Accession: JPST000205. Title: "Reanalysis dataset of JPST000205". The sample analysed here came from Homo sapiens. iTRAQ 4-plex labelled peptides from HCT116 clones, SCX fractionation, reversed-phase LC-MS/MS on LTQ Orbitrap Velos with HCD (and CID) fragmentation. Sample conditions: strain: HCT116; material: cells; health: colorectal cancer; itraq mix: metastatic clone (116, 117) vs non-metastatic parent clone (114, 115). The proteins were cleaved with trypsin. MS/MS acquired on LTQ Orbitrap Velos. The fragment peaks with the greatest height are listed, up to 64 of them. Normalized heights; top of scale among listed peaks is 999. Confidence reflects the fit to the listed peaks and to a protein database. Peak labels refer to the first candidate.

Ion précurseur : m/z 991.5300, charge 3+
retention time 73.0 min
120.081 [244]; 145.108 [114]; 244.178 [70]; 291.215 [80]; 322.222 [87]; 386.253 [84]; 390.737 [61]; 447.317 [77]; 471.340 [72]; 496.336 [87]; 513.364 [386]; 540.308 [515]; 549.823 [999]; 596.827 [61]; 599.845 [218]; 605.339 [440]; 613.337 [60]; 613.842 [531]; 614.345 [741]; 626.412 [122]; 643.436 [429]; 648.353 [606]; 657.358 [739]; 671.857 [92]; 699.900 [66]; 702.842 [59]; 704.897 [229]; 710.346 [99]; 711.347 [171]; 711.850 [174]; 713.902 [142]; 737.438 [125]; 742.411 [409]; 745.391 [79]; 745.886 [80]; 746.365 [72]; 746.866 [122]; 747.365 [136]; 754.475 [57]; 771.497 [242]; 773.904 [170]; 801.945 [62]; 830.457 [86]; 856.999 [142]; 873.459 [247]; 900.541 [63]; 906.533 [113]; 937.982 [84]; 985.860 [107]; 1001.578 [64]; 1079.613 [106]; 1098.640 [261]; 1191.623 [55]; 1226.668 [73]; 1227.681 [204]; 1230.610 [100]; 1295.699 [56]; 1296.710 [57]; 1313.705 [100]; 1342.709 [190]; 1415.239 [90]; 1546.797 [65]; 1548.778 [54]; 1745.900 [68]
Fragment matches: 120.081 [imm F], 145.108 [tag ion], 244.178 [b(1)], 291.215 [y(1)], 322.222 [y(4)++], 386.253 [y(5)++], 447.317 [y(2)], 496.336 [b(3)-NH3], 513.364 [b(3)], 540.308 [b(10)++], 549.823 [y(8)++], 613.842 [b(11)++], 614.345 [y(9)++], 626.412 [y(4)-NH3], 643.436 [y(4)], 648.353 [b(12)-H2O++], 657.358 [b(12)++], 671.857 [y(10)++], 704.897 [b(13)-H2O++], 713.902 [b(13)++], 742.411 [b(14)++], 745.391 [y(11)++], 745.886 [y(11)++ M+1], 754.475 [y(5)-NH3], 771.497 [y(5)], 773.904 [y(12)++], 873.459 [b(16)++], 900.541 [y(6)], 937.982 [b(17)++], 985.860 [prec-NH3+++], 1001.578 [y(7)], 1079.613 [b(10)], 1098.640 [y(8)], 1226.668 [b(11)], 1227.681 [y(9)], 1230.610 [y(22)++], 1295.699 [b(12)-H2O], 1296.710 [b(12)-H2O M+1], 1313.705 [b(12)], 1342.709 [y(10)], 1546.797 [y(12)], 1745.900 [b(16)]
ID: (+144.10)-VLRPPGGGSNFSLGFDEPTEQPVRK(+144.10)
Posterior probability: 0.99
Chemical formula: C127[13C]6H210N36[15N]2O39
Error: -2.6 ppm
Matched intensity: 78%
Backbone bonds with an ion: 16 of 24
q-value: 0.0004
Species: Homo sapiens
Precursor neutral mass: 2971.568 Da